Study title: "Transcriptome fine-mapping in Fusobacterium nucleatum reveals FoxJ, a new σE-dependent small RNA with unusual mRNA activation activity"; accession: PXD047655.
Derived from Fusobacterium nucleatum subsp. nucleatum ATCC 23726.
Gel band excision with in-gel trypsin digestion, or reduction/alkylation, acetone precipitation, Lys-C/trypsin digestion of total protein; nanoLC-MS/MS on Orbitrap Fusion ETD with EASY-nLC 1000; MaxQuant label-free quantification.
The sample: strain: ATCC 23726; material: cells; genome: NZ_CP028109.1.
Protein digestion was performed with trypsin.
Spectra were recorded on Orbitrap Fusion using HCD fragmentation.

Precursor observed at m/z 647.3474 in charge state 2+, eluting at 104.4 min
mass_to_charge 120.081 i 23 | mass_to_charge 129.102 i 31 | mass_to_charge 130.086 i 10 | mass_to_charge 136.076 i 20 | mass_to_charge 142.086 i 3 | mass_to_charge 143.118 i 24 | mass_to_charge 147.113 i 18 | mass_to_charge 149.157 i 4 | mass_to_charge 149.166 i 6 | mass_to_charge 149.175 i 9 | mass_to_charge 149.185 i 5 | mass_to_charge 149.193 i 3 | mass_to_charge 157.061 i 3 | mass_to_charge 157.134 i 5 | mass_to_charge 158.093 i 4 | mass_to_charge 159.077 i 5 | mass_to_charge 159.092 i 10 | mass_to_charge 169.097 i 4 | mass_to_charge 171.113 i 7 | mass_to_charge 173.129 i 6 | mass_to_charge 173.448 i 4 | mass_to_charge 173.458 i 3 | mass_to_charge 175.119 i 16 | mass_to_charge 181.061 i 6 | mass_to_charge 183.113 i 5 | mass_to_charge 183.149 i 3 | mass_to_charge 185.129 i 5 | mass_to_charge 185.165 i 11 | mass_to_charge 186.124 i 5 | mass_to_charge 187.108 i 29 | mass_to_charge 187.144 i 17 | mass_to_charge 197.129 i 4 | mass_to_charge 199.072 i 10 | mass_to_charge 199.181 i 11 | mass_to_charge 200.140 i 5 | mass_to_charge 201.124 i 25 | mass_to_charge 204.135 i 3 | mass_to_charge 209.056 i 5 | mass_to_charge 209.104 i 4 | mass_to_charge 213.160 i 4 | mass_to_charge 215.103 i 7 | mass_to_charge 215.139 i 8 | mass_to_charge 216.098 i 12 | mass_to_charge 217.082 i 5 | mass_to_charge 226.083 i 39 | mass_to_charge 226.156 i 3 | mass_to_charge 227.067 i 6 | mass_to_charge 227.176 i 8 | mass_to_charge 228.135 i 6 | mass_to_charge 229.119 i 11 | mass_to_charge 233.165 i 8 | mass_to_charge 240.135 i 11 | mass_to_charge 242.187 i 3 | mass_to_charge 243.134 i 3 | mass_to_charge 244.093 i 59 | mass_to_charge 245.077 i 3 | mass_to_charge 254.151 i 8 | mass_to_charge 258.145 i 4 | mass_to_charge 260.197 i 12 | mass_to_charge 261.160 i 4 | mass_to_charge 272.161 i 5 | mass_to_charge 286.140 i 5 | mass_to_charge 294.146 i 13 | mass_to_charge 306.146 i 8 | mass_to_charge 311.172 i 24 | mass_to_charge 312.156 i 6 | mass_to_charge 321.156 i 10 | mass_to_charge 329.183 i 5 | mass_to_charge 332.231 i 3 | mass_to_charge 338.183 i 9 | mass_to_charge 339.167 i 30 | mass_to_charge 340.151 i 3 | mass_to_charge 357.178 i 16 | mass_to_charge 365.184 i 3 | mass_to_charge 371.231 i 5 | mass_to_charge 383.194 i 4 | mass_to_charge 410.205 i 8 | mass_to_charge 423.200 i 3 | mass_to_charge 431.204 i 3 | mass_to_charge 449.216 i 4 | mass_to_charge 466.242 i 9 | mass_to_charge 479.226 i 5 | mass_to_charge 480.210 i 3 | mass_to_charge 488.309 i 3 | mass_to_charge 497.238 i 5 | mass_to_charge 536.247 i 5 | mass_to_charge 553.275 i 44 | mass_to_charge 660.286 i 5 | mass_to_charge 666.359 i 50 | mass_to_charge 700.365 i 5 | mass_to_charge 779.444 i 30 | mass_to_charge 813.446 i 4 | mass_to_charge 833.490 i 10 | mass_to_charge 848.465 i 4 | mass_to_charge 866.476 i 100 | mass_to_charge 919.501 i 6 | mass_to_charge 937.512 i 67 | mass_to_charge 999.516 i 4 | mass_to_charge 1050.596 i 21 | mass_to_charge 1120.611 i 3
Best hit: ENLASLLSQYR
Match probability: 0.99
Formula: C56H92N16O19
Precursor mass error: +6.0 ppm
Explained intensity: 59%
Cleavages seen: 9 of 10
Protein match: DNA repair protein RecN (recN, D5RDZ1)
Residues: 163-173
Observed mass: 1292.680 Da
Peak identities:
866.476: y7
937.512: y8
244.093: b2
666.359: y5
553.275: y4
226.083: b2-H2O
779.444: y6
339.167: b3-H2O
201.124: internal SL
1050.596: y9
136.076: immonium Y
175.119: y1
357.178: b3
216.098: a2
199.181: internal LL-CO
321.156: y2-NH3
338.183: y2
466.242: y3
410.205: b4-H2O
254.151: internal LAS-H2O
227.176: internal LL
919.501: y8-H2O
227.067: b2-NH3
228.135: internal NL
173.129: internal SL-CO
536.247: y4-NH3
200.140: internal NL-CO
329.183: a3
272.161: internal LAS
159.077: internal AS
157.134: internal LA-CO
185.129: internal LA
183.113: internal SL-H2O
497.238: b5-H2O
158.093: y1-NH3
848.465: y7-H2O
449.216: y3-NH3
340.151: b3-NH3